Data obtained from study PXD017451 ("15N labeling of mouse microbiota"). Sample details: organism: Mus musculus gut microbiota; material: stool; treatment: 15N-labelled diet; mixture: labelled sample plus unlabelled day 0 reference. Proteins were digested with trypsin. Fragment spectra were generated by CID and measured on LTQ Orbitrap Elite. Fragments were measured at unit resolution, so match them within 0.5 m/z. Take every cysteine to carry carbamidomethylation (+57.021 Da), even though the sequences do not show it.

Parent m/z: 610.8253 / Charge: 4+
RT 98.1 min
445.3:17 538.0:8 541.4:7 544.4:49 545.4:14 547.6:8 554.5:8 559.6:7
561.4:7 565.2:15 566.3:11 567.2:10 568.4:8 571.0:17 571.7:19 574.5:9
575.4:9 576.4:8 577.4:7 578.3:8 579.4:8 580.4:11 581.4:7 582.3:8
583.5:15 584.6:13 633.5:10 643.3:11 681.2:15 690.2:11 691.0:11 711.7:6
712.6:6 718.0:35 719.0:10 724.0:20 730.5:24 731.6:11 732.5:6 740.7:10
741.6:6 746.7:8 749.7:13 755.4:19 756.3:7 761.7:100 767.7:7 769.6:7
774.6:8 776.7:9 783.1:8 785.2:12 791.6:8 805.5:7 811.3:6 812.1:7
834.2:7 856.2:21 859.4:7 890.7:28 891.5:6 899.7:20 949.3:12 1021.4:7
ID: SALQNATSVASTLLTTESVVANIK + a sodium ion in place of a proton (+21.982 Da) (site open) - possible, 40%
Neutral mass: 2439.272 Da
Identified fragments:
y4 445.3
y5 544.4
y6 643.3
y7 730.5
y14(2+) 749.7
y15(2+) 785.2
b17(2+) 856.2
b18(2+) 899.7
b19(2+) 949.3
b8-18 755.4
y5 M+1 545.4
y7 M+1 731.6